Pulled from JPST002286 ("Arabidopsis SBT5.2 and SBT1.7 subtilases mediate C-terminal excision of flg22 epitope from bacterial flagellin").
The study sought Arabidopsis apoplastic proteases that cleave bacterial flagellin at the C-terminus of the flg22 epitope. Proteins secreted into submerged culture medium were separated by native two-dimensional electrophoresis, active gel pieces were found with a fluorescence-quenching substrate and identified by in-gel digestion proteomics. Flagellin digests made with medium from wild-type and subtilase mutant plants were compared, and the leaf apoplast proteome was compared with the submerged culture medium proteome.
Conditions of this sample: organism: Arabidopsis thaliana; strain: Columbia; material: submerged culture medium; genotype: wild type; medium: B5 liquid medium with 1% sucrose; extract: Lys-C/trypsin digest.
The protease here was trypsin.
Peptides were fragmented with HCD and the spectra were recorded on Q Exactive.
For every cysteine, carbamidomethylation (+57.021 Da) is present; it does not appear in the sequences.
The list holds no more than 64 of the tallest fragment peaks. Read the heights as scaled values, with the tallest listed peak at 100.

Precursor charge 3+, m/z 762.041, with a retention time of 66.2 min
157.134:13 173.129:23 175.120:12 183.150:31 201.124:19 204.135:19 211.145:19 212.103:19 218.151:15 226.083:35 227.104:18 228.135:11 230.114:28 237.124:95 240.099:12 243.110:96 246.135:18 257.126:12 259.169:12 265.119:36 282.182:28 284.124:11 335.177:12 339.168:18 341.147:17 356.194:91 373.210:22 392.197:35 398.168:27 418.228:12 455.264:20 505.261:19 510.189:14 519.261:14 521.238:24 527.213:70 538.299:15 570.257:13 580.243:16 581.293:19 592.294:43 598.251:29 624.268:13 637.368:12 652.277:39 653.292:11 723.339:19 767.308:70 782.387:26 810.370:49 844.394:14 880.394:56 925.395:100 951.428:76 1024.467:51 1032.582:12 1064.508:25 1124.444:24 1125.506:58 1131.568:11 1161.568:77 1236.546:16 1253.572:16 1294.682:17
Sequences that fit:
1. NQLVSLFTQQTVDSMSSAEAK (prob. 99%)
PTMs: none
Chemical formula: C96H158N26O36S
Theoretical neutral mass: 2283.1053 Da
Explained intensity: 36%
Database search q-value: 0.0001
Precursor neutral mass: 2283.101 Da
Residues the ladder does not order: N1-Q2, S5-Q9, A18-E19, A20-K21
Peak identities:
157.134 13 ?
173.129 23 ?
175.120 12 ?
183.150 31 ?
201.124 19 y2-NH3
204.135 19 ?
211.145 19 ?
212.103 19 ?
218.151 15 y2
226.083 35 b2-NH3
227.104 18 ?
228.135 11 ?
230.114 28 ?
237.124 95 ?
240.099 12 ?
243.110 96 b2
246.135 18 ?
257.126 12 ?
259.169 12 ?
265.119 36 ?
282.182 28 ?
284.124 11 ?
335.177 12 ?
339.168 18 b3-NH3
341.147 17 ?
356.194 91 b3
373.210 22 ?
392.197 35 ?
398.168 27 ?
418.228 12 y4
455.264 20 b4
505.261 19 y5
510.189 14 ?
519.261 14 ?
521.238 24 ?
527.213 70 ?
538.299 15 ?
570.257 13 ?
580.243 16 ?
581.293 19 ?
592.294 43 y6
598.251 29 ?
624.268 13 ?
637.368 12 b6-H2O
652.277 39 ?
653.292 11 ?
723.339 19 y7
767.308 70 ?
782.387 26 ?
810.370 49 y8
844.394 14 ?
880.394 56 ?
925.395 100 y9
951.428 76 ?
1024.467 51 y10
1032.582 12 ?
1064.508 25 ?
1124.444 24 ?
1125.506 58 y11
1131.568 11 ?
1161.568 77 ?
1236.546 16 y12-NH3
1253.572 16 y12
1294.682 17 ?
Likely co-fragmented peptide: TYFDAPEGNEPLALDMEGMGK [z=3] - 204.135 is y2 | 265.119 is b2 | 335.177 is y3 | 392.197 is y4 | 521.238 is y5 | 527.213 is b4 | 598.251 is b5 | 652.277 is y6 | 767.308 is y7 | 880.394 is y8 | 951.428 is y9 | 1064.508 is y10 | 1161.568 is y11